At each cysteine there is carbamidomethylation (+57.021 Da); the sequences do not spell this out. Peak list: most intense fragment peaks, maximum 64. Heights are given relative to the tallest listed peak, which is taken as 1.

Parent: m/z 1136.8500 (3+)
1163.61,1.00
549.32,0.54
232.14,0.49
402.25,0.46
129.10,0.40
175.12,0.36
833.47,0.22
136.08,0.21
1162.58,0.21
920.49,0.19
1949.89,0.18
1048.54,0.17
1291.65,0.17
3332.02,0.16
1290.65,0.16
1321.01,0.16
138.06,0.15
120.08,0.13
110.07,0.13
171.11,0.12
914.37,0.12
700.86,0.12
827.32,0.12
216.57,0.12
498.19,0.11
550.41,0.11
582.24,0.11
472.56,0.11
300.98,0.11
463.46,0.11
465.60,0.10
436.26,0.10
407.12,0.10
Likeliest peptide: LGTDKCDN[Deamidated]SSMSLQMGYTQGANQSGQVFGLGR - 0.25; alternatively LGTDKCDNSSMSLQMGYTQGANQSGQVFGLGR with an M+1 precursor - 0.25; alternatively LGTDKCDNSSMSLQ[Deamidated]MGYTQGANQSGQVFGLGR - 0.20; alternatively LGTDKCDNSSMSLQMGYTQ[Deamidated]GANQSGQVFGLGR - 0.15
Assignments for the leading candidate:
1163.61,1.00 n/a
549.32,0.54 y5
232.14,0.49 y2
402.25,0.46 y4
129.10,0.40 n/a
175.12,0.36 y1
833.47,0.22 y8
136.08,0.21 Imm-Y
1162.58,0.21 y11
920.49,0.19 y9
1949.89,0.18 n/a
1048.54,0.17 y10
1291.65,0.17 y13 isotope
3332.02,0.16 n/a
1290.65,0.16 y13
1321.01,0.16 n/a
138.06,0.15 n/a
120.08,0.13 Imm-F
110.07,0.13 n/a
171.11,0.12 b2
914.37,0.12 n/a
700.86,0.12 y14-H2O++
827.32,0.12 n/a
216.57,0.12 n/a
498.19,0.11 n/a
550.41,0.11 n/a
582.24,0.11 n/a
472.56,0.11 n/a
300.98,0.11 n/a
463.46,0.11 n/a
465.60,0.10 n/a
436.26,0.10 n/a
407.12,0.10 n/a

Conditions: Taxonomy: Homo sapiens. Sample conditions: material: primary fibroblasts; treatment: interleukin 1-beta; extract: cytoplasmic fraction; method: Q Exactive, data-dependent, label-free. The protease here was trypsin. Fragmentation was done with HCD.